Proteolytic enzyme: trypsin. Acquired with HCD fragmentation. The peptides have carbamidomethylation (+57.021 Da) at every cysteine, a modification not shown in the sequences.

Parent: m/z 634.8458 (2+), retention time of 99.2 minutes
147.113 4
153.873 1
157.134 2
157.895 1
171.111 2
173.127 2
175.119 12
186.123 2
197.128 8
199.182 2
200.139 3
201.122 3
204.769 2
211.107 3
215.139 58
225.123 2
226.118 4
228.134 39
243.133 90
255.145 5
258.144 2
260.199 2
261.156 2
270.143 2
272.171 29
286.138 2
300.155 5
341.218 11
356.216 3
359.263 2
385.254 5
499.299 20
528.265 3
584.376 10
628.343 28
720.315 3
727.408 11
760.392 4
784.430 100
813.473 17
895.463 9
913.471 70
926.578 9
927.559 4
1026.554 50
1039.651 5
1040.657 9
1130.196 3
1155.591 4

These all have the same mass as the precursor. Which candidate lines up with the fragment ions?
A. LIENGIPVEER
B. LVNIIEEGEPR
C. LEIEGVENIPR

Candidate C.

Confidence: 0.99
Identified fragments:
y1	175.119
a2	215.139
b2-18	225.123
b2	243.133
y2-17	255.145
y2	272.171
int. EGV	286.138
int. IEG	300.155
b3	356.216
y3	385.254
y4	499.299
y5	628.343
y6	727.408
y7	784.430
y8-18	895.463
y8	913.471
y9	1026.554
y10	1155.591
Further peaks fit a co-eluting peptide: VQLLGATPQVIK, 2+, precursor 633.89. Ions: y1 147.113, b2 228.134, y2 260.199, b3 341.218, y3 359.263, y5 584.376, y10 1039.651